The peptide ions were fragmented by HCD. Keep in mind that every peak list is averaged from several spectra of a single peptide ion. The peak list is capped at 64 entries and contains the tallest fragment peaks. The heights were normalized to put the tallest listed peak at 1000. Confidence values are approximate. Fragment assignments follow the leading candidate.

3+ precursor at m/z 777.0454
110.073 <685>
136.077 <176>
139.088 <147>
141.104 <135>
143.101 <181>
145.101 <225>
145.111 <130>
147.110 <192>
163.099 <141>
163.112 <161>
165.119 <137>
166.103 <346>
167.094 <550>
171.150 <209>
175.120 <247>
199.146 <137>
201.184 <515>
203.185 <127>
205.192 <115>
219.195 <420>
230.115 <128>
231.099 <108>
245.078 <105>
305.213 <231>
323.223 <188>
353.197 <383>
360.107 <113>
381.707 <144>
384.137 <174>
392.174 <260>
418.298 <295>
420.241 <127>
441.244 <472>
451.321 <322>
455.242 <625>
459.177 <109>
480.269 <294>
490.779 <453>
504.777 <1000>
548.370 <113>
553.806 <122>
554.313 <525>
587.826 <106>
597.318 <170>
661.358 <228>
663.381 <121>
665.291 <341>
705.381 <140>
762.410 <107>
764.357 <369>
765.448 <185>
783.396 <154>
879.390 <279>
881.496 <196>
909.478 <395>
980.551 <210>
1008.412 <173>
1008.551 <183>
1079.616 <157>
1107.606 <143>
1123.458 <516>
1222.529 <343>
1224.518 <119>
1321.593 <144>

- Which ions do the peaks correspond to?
  * 171.15 = internal-VV-CO
* 175.12 = y1
* 199.15 = internal-VV
* 245.08 = internal-ED
* 305.21 = intact tag
* 353.20 = b3++
* 360.11 = internal-DED
* 381.71 = b4++
* 392.17 = y3
* 455.24 = b5++
* 459.18 = internal-VDED
* 504.78 = b6++
* 554.31 = b7++
* 661.36 = b9++
* 665.29 = y5
* 705.38 = b3
* 762.41 = b4
* 764.36 = y6
* 783.40 = b11++
* 879.39 = y7
* 909.48 = b5
* 980.55 = a6
* 1008.55 = b6
* 1079.62 = a7
* 1107.61 = b7
* 1123.46 = y9
* 1222.53 = y10
* 1321.59 = y11

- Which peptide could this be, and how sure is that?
  (+304.21)-REDGFVVVDEDVC(+57.02)IGC(+57.02)R (prob. 99%)